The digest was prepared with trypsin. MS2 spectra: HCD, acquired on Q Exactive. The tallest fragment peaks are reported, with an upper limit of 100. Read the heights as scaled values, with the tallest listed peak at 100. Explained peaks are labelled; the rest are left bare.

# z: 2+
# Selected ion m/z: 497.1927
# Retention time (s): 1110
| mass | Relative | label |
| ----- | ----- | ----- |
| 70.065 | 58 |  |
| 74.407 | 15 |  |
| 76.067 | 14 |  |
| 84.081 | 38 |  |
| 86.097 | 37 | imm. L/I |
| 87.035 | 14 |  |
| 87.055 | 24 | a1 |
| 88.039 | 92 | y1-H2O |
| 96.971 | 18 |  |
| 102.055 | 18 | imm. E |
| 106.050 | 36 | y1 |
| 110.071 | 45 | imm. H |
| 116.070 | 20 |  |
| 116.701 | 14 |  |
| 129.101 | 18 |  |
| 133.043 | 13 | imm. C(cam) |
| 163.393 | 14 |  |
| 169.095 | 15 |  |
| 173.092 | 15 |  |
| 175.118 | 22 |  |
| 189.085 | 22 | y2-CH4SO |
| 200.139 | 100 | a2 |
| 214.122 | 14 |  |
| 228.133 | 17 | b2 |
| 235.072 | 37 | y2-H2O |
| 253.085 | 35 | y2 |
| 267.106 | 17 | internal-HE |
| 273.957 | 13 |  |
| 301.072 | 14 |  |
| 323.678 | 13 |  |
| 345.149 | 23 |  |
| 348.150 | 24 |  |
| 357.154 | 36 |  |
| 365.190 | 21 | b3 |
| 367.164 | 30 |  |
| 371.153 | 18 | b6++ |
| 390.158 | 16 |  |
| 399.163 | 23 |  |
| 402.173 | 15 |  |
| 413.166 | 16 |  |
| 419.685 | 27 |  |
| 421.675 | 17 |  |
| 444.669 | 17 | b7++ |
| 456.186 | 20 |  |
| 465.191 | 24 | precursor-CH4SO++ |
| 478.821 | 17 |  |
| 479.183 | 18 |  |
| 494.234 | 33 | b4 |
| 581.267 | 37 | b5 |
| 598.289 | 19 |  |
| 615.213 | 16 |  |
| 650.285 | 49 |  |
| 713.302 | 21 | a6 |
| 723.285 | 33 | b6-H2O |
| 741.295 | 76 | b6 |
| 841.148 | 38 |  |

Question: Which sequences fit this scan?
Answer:
1. NIHESC(+57.02)M(+15.99)S	confident, 99%

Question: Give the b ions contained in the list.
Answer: b2, b3, b4, b5, b6 and b7.

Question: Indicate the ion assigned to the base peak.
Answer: The identity of the m/z 200.139 peak is a2: the first 2 residues (NI), charge 1+, minus CO.

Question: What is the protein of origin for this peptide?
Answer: Glucose-6-phosphate 1-dehydrogenase (G6PD, P11413), residues 153 to 160.